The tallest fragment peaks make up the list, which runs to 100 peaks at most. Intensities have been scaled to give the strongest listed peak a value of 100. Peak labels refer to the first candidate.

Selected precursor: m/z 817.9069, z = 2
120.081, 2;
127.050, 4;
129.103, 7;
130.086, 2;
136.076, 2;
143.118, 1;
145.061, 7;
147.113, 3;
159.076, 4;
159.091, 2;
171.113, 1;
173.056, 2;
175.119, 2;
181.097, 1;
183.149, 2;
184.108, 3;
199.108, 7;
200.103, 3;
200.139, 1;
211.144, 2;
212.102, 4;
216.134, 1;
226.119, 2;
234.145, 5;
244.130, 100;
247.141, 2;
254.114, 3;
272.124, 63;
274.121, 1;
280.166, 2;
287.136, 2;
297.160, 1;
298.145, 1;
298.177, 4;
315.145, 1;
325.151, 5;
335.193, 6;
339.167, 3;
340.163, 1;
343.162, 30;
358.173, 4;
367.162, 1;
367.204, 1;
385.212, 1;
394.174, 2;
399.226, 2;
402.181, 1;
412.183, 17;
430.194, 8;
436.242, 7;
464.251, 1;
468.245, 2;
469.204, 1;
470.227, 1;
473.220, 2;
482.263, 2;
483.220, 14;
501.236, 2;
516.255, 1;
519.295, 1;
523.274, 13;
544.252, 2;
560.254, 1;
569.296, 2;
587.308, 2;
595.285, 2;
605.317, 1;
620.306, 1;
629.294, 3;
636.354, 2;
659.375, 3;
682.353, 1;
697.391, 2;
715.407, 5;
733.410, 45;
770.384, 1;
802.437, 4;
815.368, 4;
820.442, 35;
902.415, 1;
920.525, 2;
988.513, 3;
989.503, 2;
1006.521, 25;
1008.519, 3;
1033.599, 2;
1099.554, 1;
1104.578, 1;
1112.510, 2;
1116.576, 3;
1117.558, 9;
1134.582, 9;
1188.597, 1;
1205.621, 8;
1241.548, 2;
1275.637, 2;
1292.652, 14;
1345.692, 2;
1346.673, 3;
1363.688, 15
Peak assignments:
129.103	y1-H2O
130.086	y1-NH3
143.118	internal VA-CO
145.061	a1
147.113	y1
159.076	internal AS
159.091	imm. W
171.113	internal VA
173.056	b1
183.149	internal PL-CO
200.103	internal AQ
211.144	internal PL
216.134	y2-H2O
234.145	y2
244.130	a2
254.114	b2-H2O
272.124	b2
274.121	internal WS
280.166	internal SPL-H2O
287.136	internal SAQ
298.177	internal SPL
315.145	internal QW
325.151	b3-H2O
335.193	y3
343.162	b3
358.173	internal ASAQ
399.226	internal PLST
402.181	internal QWS
412.183	b4-H2O
430.194	b4
436.242	y4
483.220	b5-H2O
501.236	b5
523.274	y5
587.308	internal PLSTTS
629.294	b6
636.354	y6
682.353	y13^2+
715.407	y7-H2O
733.410	y7
802.437	y8-H2O
815.368	b7
820.442	y8
988.513	y9-H2O
989.503	y9-NH3
1006.521	y9
1116.576	y10-H2O
1117.558	y10-NH3
1134.582	y10
1188.597	y11-NH3
1205.621	y11
1292.652	y12
1346.673	y13-NH3
1363.688	y13
Peptide: (cam)-DVASAQWSPLSTTSK, 85%
PTMs: carbamidomethylation on the N-terminus | Formula: C70H111N19O26 | Calculated mass: 1633.7948 Da | Mass error: +2.7 ppm | Backbone bonds with an ion: 14 of 14 | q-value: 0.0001 | Observed mass: 1633.799 Da | Order not shown by the fragments: none

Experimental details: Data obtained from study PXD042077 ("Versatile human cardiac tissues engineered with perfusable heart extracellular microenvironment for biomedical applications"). Sample from Sus scrofa domesticus. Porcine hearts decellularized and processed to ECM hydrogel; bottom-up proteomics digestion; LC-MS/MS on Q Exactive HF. Protein digestion was performed with trypsin. MS/MS on Q Exactive HF, fragmentation by HCD.